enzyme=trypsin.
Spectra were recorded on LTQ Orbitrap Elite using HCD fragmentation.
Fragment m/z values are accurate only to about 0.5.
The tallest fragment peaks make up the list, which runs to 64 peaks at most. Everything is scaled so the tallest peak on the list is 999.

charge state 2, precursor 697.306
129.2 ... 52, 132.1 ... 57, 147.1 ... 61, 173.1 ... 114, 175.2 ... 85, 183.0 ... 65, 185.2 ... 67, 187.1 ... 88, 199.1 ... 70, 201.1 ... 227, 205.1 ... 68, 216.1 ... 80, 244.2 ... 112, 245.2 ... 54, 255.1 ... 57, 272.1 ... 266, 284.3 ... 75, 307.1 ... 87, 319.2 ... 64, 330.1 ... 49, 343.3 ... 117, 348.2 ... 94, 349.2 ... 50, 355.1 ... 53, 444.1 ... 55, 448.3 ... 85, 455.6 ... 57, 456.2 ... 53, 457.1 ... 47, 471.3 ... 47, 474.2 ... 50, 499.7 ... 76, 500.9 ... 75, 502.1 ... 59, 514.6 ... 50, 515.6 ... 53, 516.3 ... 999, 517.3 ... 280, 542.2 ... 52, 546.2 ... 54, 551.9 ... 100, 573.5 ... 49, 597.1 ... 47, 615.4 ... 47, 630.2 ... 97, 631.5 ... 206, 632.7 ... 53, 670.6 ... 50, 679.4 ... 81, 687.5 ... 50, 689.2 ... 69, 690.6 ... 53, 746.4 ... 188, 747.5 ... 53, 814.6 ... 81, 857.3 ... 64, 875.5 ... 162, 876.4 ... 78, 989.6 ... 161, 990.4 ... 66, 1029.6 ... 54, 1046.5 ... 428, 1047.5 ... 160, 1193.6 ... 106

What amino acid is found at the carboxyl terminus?
That is arginine (R).

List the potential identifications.
EAFGNEDDPFPR (prob. 0.99)

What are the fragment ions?
173.1: a2, 175.2: y1, 183.0: b2-H2O, 201.1: b2, 272.1: y2, 348.2: b3, 516.3: y4, 517.3: y4 isotope, 630.2: b6-H2O, 631.5: y5, 746.4: y6, 747.5: y6 isotope, 875.5: y7, 876.4: y7 isotope, 989.6: y8, 990.4: y8 isotope, 1029.6: y9-NH3, 1046.5: y9, 1047.5: y9 isotope, 1193.6: y10

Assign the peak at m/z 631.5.
m/z 631.5 is due to y5, that is, the last 5 residues (DPFPR), charge 1+.